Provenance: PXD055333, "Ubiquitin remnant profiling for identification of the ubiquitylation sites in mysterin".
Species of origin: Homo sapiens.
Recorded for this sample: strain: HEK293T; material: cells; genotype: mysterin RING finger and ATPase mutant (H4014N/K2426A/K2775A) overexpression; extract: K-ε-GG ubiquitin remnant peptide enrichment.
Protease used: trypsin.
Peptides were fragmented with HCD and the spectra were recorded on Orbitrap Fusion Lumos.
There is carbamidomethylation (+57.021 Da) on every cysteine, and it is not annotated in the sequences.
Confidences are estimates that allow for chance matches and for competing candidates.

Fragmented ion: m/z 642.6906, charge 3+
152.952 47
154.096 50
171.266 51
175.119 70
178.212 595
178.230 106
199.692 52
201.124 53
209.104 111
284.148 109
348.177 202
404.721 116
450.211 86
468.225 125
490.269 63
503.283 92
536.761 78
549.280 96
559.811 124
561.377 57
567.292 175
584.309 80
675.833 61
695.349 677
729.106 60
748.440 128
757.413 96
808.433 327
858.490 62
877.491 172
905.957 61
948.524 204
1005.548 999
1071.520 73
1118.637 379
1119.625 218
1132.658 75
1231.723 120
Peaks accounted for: 175.119 = y1, 748.440 = y5, 877.491 = y6, 948.524 = y7, 1005.548 = y8, 503.283 = y8 2+, 1118.637 = y9, 1231.723 = y10, 209.104 = b2, 468.225 = b5, 567.292 = b6, 284.148 = b6 2+, 695.349 = b7, 348.177 = b7 2+, 808.433 = b8, 404.721 = b8 2+, 450.211 = b5-H2O, 549.280 = b6-H2O, 201.124 = internal-TV
Suggested sequence: HAASTVQILGAEK(gg)ALFR, probability 0.99
Bonds covered: 10 of 16 | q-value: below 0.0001 | Protein match: Nucleolar protein 58 (NOP58, Q9Y2X3) | Order taken from the database: H1-A2, A3-T5, K13-F16